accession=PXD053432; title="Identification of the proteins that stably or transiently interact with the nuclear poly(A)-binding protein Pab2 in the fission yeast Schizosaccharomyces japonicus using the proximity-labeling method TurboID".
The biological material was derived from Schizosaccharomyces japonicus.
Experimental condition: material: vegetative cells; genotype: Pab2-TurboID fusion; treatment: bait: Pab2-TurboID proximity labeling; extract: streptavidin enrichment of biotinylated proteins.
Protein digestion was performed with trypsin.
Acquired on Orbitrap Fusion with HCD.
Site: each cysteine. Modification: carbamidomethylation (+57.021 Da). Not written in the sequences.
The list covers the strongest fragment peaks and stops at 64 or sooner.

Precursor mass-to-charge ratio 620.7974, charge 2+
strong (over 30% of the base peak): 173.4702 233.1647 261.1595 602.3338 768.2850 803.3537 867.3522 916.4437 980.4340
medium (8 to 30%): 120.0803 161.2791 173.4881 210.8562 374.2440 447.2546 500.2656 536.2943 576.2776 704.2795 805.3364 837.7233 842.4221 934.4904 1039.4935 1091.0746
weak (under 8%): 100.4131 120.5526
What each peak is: 768.2850 -> y6; 867.3522 -> y7; 980.4340 -> y8; 261.1595 -> b2; 374.2440 -> b3; 803.3537 -> y7-CH4SO; 916.4437 -> y8-CH4SO; 602.3338 -> b5-H2O; 233.1647 -> a2; 120.0803 -> imm F
Call: FLIVM[Oxidation]DDESR, good
Modified residues: oxidation on M5 | Elemental formula: C53H85N13O19S | Monoisotopic mass: 1239.5805 Da | Matched intensity: 61% | Bond coverage: 3 of 9 | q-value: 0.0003 | Protein match: 3,4-dihydroxy-2-butanone 4-phosphate synthase (rib3, B6JVR4) | Species: Schizosaccharomyces japonicus | Measured neutral mass: 1239.580 Da